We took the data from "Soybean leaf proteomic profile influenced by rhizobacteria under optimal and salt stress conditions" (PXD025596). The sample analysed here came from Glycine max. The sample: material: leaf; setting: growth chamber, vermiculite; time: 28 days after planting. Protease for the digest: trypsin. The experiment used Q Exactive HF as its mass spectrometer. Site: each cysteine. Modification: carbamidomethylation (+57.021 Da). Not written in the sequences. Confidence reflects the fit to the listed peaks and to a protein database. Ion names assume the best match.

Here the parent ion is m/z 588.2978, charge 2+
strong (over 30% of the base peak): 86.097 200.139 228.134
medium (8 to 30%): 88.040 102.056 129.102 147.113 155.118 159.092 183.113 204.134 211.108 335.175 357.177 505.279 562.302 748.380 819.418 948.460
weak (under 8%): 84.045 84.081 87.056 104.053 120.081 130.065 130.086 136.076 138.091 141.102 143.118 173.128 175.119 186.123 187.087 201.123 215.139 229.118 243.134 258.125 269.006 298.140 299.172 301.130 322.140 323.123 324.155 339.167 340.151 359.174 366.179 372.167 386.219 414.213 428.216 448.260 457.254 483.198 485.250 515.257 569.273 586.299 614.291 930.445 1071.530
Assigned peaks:
84.045,E-H2O immonium
84.081,K-NH3 immonium
86.097,L/I immonium
87.056,a1
102.056,E immonium
104.053,M immonium
129.102,y1-H2O
130.086,y1-NH3
147.113,y1
159.092,W immonium
186.123,y2-H2O
200.139,a2
204.134,y2
211.108,b2-NH3
215.139,int IE-CO
228.134,b2
243.134,int IE
258.125,int AW
301.130,int WGG
335.175,y3
339.167,b3-H2O
340.151,b3-NH3
357.177,b3
359.174,int GGLM
366.179,y7-NH3 2+
372.167,int AWGG
414.213,int WGGL
428.216,b4
448.260,y4
505.279,y5
562.302,y6
586.299,a5
614.291,b5
748.380,y7
819.418,y8
930.445,y9-H2O
948.460,y9
Match: NIEAWGGLMGK
Probability correct: 50%
Lower-ranked matches: NLEAWGGLMGK, probability 50%
I/L variants: identical fragment masses.